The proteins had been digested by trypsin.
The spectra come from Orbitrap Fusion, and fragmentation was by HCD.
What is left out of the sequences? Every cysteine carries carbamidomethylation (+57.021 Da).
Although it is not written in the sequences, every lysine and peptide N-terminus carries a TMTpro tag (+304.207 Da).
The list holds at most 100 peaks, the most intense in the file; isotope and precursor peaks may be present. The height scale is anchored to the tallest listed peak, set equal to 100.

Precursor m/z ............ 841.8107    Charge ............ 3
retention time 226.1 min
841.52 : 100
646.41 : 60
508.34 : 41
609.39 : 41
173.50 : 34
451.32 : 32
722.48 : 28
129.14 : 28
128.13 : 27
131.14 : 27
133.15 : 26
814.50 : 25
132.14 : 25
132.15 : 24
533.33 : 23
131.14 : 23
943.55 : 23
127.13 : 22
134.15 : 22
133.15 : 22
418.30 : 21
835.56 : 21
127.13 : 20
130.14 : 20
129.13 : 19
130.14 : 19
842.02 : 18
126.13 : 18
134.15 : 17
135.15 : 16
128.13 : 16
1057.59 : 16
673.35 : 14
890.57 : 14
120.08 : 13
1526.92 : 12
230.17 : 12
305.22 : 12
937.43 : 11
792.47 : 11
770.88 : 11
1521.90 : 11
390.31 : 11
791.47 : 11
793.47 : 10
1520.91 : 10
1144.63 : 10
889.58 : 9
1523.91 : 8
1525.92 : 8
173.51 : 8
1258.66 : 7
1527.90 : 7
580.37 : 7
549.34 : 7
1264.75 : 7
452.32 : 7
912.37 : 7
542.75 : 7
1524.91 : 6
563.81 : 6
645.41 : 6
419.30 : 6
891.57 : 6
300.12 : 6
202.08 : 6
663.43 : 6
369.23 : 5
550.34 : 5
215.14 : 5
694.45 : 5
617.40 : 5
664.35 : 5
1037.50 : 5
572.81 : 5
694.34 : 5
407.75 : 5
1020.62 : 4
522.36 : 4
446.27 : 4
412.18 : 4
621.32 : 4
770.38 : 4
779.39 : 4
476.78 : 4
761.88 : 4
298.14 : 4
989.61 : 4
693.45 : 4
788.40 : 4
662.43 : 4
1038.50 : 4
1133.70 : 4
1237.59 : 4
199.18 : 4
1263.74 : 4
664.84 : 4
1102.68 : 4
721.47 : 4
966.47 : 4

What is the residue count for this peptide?
Peptide length = 18 residues.

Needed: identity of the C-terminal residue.
Lysine (K).

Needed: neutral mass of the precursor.
The neutral mass is 2522.410 Da, from (m/z − 1.00728) × 3.

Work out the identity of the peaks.
646.41	b3
508.34	y2
609.39	y3
451.32	y1
722.48	y4
129.14	reporter ion
128.13	reporter ion
131.14	reporter ion
133.15	reporter ion
814.50	b5
132.14	reporter ion
132.15	reporter ion
533.33	b2
131.14	reporter ion
943.55	b6
127.13	reporter ion
134.15	reporter ion
133.15	reporter ion
418.30	b1
835.56	y5
127.13	reporter ion
130.14	reporter ion
129.13	reporter ion
130.14	reporter ion
126.13	reporter ion
134.15	reporter ion
135.15	reporter ion
128.13	reporter ion
1057.59	b7
305.22	tag ion
390.31	a1
1144.63	b8
1258.66	b9
452.32	y1 13C
419.30	b1 13C
202.08	int. NS
215.14	int. TI
412.18	int. PAEN
298.14	int. PAE

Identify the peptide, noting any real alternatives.
IDLPAENSNSETIIITGK [near certain]

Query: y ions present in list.
y1, y2, y3, y4 and y5.

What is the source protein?
Vigilin (Hdlbp, Q8VDJ3), residues 615 to 632.